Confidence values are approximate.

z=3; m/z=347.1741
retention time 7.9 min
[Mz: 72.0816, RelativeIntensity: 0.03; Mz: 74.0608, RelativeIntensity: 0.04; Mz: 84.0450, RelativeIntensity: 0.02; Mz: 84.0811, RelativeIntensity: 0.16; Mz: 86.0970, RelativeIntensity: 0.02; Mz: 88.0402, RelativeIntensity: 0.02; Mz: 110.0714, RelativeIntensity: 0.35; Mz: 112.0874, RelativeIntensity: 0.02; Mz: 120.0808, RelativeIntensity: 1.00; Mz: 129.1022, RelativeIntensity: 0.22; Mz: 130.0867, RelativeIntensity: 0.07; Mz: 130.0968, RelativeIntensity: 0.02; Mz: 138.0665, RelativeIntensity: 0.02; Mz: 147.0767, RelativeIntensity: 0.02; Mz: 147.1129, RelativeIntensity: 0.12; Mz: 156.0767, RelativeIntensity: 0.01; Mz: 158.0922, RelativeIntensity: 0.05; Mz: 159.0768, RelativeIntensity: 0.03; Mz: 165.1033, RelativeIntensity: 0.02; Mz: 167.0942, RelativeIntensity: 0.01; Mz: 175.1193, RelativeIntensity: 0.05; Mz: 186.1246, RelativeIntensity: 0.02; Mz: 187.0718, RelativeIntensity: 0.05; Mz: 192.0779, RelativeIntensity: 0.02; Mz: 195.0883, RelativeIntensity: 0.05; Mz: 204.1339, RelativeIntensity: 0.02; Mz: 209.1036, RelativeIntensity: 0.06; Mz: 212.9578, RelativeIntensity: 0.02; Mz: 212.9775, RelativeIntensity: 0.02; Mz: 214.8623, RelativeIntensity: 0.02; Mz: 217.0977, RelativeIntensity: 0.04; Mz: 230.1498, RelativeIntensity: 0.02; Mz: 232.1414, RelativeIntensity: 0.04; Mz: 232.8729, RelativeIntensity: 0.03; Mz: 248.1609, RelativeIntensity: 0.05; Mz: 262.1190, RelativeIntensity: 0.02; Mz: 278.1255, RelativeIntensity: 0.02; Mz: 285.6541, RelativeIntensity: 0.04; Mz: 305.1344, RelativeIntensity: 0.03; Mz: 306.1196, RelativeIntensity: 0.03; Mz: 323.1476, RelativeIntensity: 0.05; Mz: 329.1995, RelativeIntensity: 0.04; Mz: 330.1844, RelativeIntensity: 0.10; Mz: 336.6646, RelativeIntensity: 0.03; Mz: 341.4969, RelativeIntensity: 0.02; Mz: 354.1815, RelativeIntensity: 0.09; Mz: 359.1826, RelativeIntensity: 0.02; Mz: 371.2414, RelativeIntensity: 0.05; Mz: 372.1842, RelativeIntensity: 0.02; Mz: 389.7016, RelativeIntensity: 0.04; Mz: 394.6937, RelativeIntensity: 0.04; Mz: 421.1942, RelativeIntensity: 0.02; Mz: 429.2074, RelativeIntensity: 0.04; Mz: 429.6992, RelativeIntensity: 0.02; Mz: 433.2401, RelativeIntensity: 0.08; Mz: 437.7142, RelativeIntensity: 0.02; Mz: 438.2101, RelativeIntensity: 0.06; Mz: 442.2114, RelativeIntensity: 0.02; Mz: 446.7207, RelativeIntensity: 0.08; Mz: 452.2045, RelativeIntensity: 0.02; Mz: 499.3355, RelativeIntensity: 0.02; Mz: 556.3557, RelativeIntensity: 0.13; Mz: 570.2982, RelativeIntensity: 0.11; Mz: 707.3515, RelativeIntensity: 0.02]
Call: FNAHHGQTK
Confidence: near certain, 99%
Other contenders: n/a
Modified residues: none; Elemental formula: C45H66N16O13; Monoisotopic mass: 1038.4995 Da; From protein: Diphosphomevalonate decarboxylase (MVD, Q0P570); Location: 291-299; Observed mass: 1038.500 Da
Matched peaks:
147.11,y1+
74.06,y1++
248.16,y2+
433.24,y4+
570.30,y5+
285.65,y5++
707.35,y6+
354.18,y6++
389.70,y7++
446.72,y8++
262.12,b2+
129.10,y1-H2O+
130.09,y1-NH3+
230.15,y2-H2O+
437.71,y8-H2O++
438.21,y8-NH3++
452.20,b4-H2O+
341.50,parent-NH3+++
167.09,int. HG-CO
195.09,int. HG
209.10,int. AH
323.15,int. NAH
84.05,immonium Q-NH3
84.08,immonium K-NH3
110.07,immonium H
120.08,immonium F

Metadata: Source organism: Bos taurus. Recorded for this sample: strain: German Holstein; material: kidney cortex and medulla; medium: total mixed ration, 15% crude protein. Digestion was done with trypsin. Which instrument? Q Exactive HF.